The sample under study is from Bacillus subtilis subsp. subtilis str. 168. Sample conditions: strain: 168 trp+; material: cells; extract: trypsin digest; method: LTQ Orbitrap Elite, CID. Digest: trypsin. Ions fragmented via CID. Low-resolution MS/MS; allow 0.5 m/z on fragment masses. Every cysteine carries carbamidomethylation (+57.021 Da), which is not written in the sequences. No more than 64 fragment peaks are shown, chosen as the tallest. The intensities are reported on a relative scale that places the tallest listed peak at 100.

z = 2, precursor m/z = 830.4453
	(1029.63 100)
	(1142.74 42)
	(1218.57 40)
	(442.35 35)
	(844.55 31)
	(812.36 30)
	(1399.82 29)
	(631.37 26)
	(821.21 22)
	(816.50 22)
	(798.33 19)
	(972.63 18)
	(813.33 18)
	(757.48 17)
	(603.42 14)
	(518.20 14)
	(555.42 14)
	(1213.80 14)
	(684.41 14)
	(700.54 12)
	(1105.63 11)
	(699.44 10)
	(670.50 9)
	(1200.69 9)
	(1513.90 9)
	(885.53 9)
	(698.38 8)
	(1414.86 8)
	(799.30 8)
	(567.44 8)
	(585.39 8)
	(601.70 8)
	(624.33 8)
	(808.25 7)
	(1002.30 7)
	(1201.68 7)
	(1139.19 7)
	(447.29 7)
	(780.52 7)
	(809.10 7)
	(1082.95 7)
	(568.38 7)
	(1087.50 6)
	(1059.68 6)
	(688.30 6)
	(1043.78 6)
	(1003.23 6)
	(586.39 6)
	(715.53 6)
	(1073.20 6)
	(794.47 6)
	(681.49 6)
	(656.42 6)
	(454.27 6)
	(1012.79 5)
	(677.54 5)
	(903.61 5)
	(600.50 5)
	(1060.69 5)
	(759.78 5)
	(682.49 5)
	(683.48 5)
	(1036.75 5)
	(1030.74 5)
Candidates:
1) LM(ox)WALGQSSDLPVVK 0.99
Formula: C75H122N18O22S
Calculated monoisotopic mass: 1658.8702 Da
Mass error: +3.5 ppm
Intensity explained: 62%
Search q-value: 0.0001
From protein: L-asparaginase 1 (ansA, P26900)
Taxon: Bacillus subtilis
Measured neutral mass: 1658.876 Da
Order taken from the database: L1-M2, P12-V13
Peak annotations:
m/z 1029.63: y10
m/z 1142.74: y11
m/z 1218.57: b11
m/z 442.35: y4
m/z 844.55: y8
m/z 1399.82: y13
m/z 631.37: b5
m/z 816.50: b7
m/z 972.63: y9
m/z 757.48: y7
m/z 603.42: a5
m/z 518.20: b4
m/z 555.42: y5
m/z 1213.80: y12
m/z 700.54: y13^2+
m/z 1105.63: b10
m/z 670.50: y6
m/z 1200.69: b11-H2O
m/z 1513.90: b14
m/z 885.53: b8-H2O
m/z 1414.86: b13
m/z 447.29: b3
m/z 1087.50: b10-H2O
m/z 688.30: b6
m/z 903.61: b8
m/z 1030.74: y10 iso1